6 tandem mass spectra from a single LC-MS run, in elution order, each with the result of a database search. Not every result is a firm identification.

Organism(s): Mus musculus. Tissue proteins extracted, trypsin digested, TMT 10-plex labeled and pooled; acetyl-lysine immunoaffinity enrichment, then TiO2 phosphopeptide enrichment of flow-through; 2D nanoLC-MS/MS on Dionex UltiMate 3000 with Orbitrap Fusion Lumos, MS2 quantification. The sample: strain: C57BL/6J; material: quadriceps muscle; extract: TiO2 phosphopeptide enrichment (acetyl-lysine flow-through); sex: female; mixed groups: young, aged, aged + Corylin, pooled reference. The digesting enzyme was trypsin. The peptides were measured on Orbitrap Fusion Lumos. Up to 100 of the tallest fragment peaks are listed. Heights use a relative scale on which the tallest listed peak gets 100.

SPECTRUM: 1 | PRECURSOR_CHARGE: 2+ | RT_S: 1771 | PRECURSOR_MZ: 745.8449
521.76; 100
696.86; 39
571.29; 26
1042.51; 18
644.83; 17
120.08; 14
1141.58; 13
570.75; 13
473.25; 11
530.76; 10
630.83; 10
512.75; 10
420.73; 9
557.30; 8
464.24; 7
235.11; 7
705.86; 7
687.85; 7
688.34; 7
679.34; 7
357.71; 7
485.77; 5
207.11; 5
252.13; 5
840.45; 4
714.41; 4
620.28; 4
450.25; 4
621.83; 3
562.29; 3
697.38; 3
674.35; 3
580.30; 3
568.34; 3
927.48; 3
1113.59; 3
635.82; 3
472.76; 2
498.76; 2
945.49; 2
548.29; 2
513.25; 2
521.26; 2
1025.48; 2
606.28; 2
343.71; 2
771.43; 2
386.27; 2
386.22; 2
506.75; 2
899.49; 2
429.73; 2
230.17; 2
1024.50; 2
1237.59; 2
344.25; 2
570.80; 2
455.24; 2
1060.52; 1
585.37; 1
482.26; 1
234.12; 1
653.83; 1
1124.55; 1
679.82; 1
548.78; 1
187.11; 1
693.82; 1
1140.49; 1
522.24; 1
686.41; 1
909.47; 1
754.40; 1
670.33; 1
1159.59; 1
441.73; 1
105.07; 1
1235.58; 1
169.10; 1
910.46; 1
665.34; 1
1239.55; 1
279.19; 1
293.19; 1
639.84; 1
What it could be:
#1 (tmt)-RAGAEGS(ph)SNVFS, moderate, 75%
#2 (tmt)-RAGAEGSS(ph)NVFS, very low, 15%
The fragments leave the site open.
Organism: Mus musculus
Fragment matches under the best match: [(120.08, "imm(F)"), (230.17, "tag ion"), (235.11, "y2-H2O"), (386.22, "b6^2+"), (386.27, "b1"), (420.73, "b7-H3PO4^2+"), (464.24, "b8-H3PO4^2+"), (521.26, "b9-H3PO4^2+"), (568.34, "b4-NH3"), (570.80, "b10-H3PO4^2+"), (585.37, "b4"), (686.41, "a5"), (696.86, "prec-H3PO4^2+"), (697.38, "b5-NH3"), (714.41, "b5"), (754.40, "b6-NH3"), (771.43, "b6"), (840.45, "b7-H3PO4"), (927.48, "b8-H3PO4")]

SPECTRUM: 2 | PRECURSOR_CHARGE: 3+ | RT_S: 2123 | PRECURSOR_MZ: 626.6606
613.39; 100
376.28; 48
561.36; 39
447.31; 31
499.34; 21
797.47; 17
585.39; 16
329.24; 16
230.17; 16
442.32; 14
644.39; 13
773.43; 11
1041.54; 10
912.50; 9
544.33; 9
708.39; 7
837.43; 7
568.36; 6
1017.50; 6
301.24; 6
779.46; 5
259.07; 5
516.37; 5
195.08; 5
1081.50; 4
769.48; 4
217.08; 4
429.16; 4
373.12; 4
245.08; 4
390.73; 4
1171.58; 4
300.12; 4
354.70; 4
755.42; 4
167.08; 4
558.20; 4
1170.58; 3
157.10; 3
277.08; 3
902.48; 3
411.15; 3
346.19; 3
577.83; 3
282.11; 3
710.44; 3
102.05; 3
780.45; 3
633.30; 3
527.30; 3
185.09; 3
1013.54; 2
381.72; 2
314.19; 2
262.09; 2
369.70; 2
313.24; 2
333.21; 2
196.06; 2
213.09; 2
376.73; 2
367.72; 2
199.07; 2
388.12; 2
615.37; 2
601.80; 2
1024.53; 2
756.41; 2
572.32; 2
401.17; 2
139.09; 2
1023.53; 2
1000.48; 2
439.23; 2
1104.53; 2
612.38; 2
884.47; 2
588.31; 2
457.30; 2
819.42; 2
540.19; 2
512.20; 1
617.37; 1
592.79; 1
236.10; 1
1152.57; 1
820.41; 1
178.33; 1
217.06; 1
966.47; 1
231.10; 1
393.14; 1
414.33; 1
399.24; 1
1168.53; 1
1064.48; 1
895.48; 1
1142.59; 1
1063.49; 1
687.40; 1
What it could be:
#1 (tmt)-VLGNPSN(deam)EEM(ox)NAK(tmt), very high, 99%
Theoretical neutral mass: 1876.9606 Da
Mass error: -0.3 ppm
Explained intensity: 83%
Organism: Mus musculus
Fragment matches: [(102.05, "imm(E)"), (157.10, "int PS-CO"), (167.08, "int PS-H2O"), (185.09, "int PS"), (217.08, "int N(deam)E-CO"), (230.17, "tag ion"), (245.08, "int N(deam)E"), (259.07, "int EM(ox)-H2O"), (262.09, "int M(ox)N"), (277.08, "int EM(ox)"), (282.11, "int PSN(deam)-H2O"), (300.12, "int PSN(deam)"), (301.24, "a1"), (329.24, "b1"), (346.19, "y4-NH3^2+"), (354.70, "y4^2+"), (376.28, "y1"), (414.33, "a2"), (429.16, "int PSN(deam)E"), (442.32, "b2"), (447.31, "y2"), (499.34, "b3"), (544.33, "y3-NH3"), (558.20, "int PSN(deam)EE"), (561.36, "y3"), (585.39, "a4"), (613.39, "b4"), (633.30, "y9^2+"), (644.39, "y4-CH4SO"), (708.39, "y4"), (710.44, "b5"), (769.48, "a6"), (773.43, "y5-CH4SO"), (779.46, "b6-H2O"), (797.47, "b6"), (819.42, "y5-H2O"), (820.41, "y5-NH3"), (837.43, "y5"), (895.48, "b7-NH3"), (902.48, "y6-CH4SO"), (912.50, "b7"), (966.47, "y6"), (1013.54, "a8"), (1017.50, "y7-CH4SO"), (1023.53, "b8-H2O"), (1024.53, "b8-H2O iso1"), (1041.54, "b8"), (1063.49, "y7-H2O"), (1064.48, "y7-NH3"), (1081.50, "y7"), (1104.53, "y8-CH4SO"), (1142.59, "a9"), (1152.57, "b9-H2O"), (1168.53, "y8"), (1170.58, "b9"), (1171.58, "b9 iso1")]

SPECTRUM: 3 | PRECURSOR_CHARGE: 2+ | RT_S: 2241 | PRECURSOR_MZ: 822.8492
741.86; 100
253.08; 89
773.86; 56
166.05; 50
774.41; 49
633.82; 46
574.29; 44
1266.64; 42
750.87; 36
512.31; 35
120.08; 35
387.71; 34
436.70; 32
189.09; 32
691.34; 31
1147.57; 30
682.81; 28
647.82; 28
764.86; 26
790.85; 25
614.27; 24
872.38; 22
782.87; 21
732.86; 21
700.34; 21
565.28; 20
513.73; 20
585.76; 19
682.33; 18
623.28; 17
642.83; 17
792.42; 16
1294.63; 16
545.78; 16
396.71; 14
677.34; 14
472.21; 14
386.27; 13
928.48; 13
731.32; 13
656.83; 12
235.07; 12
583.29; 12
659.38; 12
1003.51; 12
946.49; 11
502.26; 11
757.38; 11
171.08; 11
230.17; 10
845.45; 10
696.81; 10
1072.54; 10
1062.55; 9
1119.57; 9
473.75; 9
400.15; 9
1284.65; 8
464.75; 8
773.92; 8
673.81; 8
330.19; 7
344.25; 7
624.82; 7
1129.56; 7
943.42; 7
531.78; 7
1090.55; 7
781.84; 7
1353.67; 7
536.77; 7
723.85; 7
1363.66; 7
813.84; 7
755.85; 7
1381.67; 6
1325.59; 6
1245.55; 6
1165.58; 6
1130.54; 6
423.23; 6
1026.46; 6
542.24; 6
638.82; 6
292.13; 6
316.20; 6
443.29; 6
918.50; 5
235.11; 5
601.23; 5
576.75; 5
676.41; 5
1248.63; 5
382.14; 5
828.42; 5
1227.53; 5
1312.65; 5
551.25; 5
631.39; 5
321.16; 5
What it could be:
#1 (tmt)-RGS(ph)FDATGSGFSM(ox), very high, 99%
Theoretical neutral mass: 1643.6854 Da
Mass error: -0.9 ppm
Explained intensity: 53%
Organism: Mus musculus
Fragment matches: [(120.08, "imm(F)"), (166.05, "y1"), (189.09, "y2-CH4SO"), (230.17, "tag ion"), (235.07, "y2-H2O"), (235.11, "int FS"), (253.08, "y2"), (292.13, "int SGF"), (382.14, "y3-H2O"), (386.27, "b1"), (400.15, "y3"), (423.23, "b6-H3PO4^2+"), (443.29, "b2"), (472.21, "b6^2+"), (473.75, "b7-H3PO4^2+"), (502.26, "b8-H3PO4^2+"), (512.31, "b3-H3PO4"), (513.73, "b7-H2O^2+"), (542.24, "b8-H2O^2+"), (545.78, "b9-H3PO4^2+"), (551.25, "b8^2+"), (574.29, "b10-H3PO4^2+"), (585.76, "b9-H2O^2+"), (601.23, "y6"), (614.27, "b10-H2O^2+"), (623.28, "b10^2+"), (647.82, "b11-H3PO4^2+"), (659.38, "b4-H3PO4"), (691.34, "b12-H3PO4^2+"), (696.81, "b11^2+"), (731.32, "b12-H2O^2+"), (773.86, "prec-H3PO4^2+"), (774.41, "b5-H3PO4"), (790.85, "prec-CH4SO^2+"), (813.84, "prec-H2O^2+"), (845.45, "b6-H3PO4"), (872.38, "b5"), (943.42, "b6"), (946.49, "b7-H3PO4"), (1003.51, "b8-H3PO4"), (1026.46, "b7-H2O"), (1090.55, "b9-H3PO4"), (1147.57, "b10-H3PO4"), (1227.53, "b10-H2O"), (1245.55, "b10"), (1294.63, "b11-H3PO4"), (1381.67, "b12-H3PO4")]

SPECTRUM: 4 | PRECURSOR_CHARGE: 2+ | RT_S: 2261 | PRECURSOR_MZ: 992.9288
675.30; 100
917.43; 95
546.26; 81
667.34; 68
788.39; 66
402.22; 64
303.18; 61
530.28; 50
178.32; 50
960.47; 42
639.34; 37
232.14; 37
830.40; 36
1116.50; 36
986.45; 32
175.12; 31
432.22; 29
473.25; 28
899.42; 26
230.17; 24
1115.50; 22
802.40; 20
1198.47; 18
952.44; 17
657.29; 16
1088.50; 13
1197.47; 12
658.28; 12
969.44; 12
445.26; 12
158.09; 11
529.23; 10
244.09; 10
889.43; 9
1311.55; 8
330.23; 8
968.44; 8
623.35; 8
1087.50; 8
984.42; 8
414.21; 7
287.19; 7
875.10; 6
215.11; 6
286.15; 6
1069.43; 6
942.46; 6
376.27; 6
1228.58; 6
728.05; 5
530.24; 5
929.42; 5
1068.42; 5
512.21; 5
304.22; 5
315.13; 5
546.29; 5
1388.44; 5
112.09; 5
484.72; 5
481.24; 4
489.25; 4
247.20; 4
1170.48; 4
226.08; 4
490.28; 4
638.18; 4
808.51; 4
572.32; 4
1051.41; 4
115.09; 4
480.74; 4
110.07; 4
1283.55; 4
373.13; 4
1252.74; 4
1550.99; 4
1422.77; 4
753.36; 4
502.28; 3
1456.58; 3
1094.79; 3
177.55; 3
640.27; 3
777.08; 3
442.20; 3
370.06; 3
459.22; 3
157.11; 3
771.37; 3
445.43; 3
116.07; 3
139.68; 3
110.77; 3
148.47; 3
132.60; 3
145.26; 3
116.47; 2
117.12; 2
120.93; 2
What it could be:
#1 (tmt)-GDAGHYSC(mmts)EIENEAGR selected as M+2, very high, 99%
Theoretical neutral mass: 1981.8461 Da
Explained intensity: 67%
Organism: Mus musculus
Fragment matches: [(110.07, "imm(H)"), (112.09, "imm(R-NH3)"), (157.11, "y1-H2O"), (158.09, "y1-NH3"), (175.12, "y1"), (215.11, "y2-NH3"), (226.08, "int EN-H2O"), (230.17, "tag ion"), (232.14, "y2"), (244.09, "int EN"), (286.15, "y3-NH3"), (287.19, "b1"), (303.18, "y3"), (315.13, "int NEA"), (373.13, "int ENE"), (402.22, "b2"), (414.21, "y4-H2O"), (432.22, "y4"), (445.26, "a3"), (459.22, "y8^2+"), (473.25, "b3"), (502.28, "a4"), (529.23, "y5-NH3"), (530.28, "b4"), (546.26, "y5"), (639.34, "a5"), (657.29, "y6-H2O"), (658.28, "y6-NH3"), (667.34, "b5"), (675.30, "y6"), (788.39, "y7"), (802.40, "a6"), (830.40, "b6"), (889.43, "a7"), (899.42, "b7-H2O"), (917.43, "b7")]

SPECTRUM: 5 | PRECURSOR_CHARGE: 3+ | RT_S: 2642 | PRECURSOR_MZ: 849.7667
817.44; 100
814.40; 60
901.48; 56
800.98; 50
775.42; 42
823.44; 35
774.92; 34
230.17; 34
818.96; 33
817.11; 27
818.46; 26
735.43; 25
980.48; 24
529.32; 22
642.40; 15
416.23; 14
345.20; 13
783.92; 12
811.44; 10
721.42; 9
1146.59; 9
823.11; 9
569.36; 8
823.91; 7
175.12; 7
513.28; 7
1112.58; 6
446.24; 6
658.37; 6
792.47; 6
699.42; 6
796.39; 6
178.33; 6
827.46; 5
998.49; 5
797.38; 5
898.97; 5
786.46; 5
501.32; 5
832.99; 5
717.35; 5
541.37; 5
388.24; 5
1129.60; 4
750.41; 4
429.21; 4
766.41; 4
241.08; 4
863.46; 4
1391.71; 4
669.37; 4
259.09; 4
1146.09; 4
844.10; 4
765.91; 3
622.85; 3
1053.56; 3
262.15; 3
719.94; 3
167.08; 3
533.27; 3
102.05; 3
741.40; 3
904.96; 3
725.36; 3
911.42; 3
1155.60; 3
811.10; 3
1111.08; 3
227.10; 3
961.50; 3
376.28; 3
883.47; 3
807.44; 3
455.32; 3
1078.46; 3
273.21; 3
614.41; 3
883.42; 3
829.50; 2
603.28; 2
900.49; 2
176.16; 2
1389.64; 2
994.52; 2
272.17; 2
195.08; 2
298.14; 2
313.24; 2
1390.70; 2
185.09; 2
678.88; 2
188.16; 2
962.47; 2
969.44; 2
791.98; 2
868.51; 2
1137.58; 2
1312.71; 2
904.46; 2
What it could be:
#1 (tmt)-DALLGSNPNK(tmt)PS(ph)PPSSPSSR selected as M+1, very high, 99%
Theoretical neutral mass: 2545.2943 Da
Explained intensity: 37%
Organism: Mus musculus
Fragment matches: [(175.12, "y1"), (230.17, "tag ion"), (262.15, "y2"), (345.20, "b1"), (388.24, "a2"), (416.23, "b2"), (429.21, "y4-NH3"), (446.24, "y4"), (501.32, "a3"), (529.32, "b3"), (533.27, "y5"), (569.36, "int PNK(tmt)"), (614.41, "a4"), (642.40, "b4"), (669.37, "y11-H3PO4^2+"), (699.42, "b5"), (717.35, "y7"), (774.92, "y13-H3PO4^2+"), (775.42, "y13-H3PO4^2+ iso1"), (786.46, "b6"), (796.39, "y8-H2O"), (797.38, "y8-NH3"), (814.40, "y8"), (823.91, "y13^2+"), (883.42, "y9-H3PO4"), (883.47, "b7-NH3"), (900.49, "b7"), (980.48, "y10-H3PO4"), (1078.46, "y10")]

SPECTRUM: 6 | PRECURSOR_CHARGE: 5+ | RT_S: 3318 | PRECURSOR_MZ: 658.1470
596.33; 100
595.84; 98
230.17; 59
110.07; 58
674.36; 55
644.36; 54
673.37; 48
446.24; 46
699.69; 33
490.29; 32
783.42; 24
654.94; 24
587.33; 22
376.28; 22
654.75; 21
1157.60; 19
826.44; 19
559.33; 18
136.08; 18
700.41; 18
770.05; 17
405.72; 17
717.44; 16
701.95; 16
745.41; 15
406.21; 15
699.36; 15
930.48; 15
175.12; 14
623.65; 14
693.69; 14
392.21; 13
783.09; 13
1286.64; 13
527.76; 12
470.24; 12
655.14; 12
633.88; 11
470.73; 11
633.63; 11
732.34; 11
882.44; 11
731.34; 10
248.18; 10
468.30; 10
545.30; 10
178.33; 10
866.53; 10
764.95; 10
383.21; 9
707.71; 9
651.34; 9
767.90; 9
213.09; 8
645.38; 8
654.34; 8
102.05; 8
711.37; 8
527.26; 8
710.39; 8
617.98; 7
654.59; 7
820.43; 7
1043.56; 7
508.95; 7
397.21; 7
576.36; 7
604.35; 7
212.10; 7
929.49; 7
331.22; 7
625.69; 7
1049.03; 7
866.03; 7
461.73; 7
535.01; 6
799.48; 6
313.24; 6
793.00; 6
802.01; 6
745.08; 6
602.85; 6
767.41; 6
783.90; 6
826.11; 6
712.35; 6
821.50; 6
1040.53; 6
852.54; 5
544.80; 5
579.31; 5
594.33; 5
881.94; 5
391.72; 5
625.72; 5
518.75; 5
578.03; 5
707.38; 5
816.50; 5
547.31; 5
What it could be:
#1 (tmt)-TDLNHEN(deam)LK(tmt)GGDDLDPNYVLSSRVR, low, 50%
#2 (tmt)-TDLN(deam)HENLK(tmt)GGDDLDPNYVLSSRVR, very low, 35%
#3 (tmt)-TDLNHENLK(tmt)GGDDLDPNYVLSSRVR selected as M+1, very low, 5%
#4 (tmt)-TDLNHENLK(tmt)GGDDLDPN(deam)YVLSSRVR, very low, 5%
Organism: Mus musculus
Fragment matches under the best match: [(102.05, "imm(E)"), (110.07, "imm(H)"), (136.08, "imm(Y)"), (175.12, "y1"), (212.10, "int PN"), (213.09, "int DP"), (230.17, "tag ion"), (331.22, "b1"), (397.21, "b5-NH3^2+"), (405.72, "b5^2+"), (446.24, "b2"), (461.73, "b6-NH3^2+"), (470.24, "b6^2+"), (490.29, "y8^2+"), (508.95, "b9^3+"), (518.75, "b7-H2O^2+"), (527.76, "b7^2+"), (547.31, "y9^2+"), (559.33, "b3"), (587.33, "y5-NH3"), (595.84, "y10^2+"), (596.33, "y10^2+ iso1"), (604.35, "y5"), (623.65, "b13^3+"), (645.38, "a4"), (654.75, "prec-NH3^5+"), (654.94, "prec-NH3^5+ iso1"), (655.14, "prec-NH3^5+ iso2"), (673.37, "b4"), (699.69, "b15^3+"), (700.41, "y6-NH3"), (707.38, "y17^3+"), (707.71, "y17^3+ iso1"), (717.44, "y6"), (745.08, "y18^3+"), (745.41, "y18^3+ iso1"), (767.41, "y13^2+"), (767.90, "y13^2+ iso1"), (770.05, "b17^3+"), (783.42, "y19^3+"), (799.48, "y7-NH3"), (816.50, "y7"), (826.44, "y20^3+"), (881.94, "y16^2+"), (882.44, "y16^2+ iso1"), (1049.03, "b15^2+")]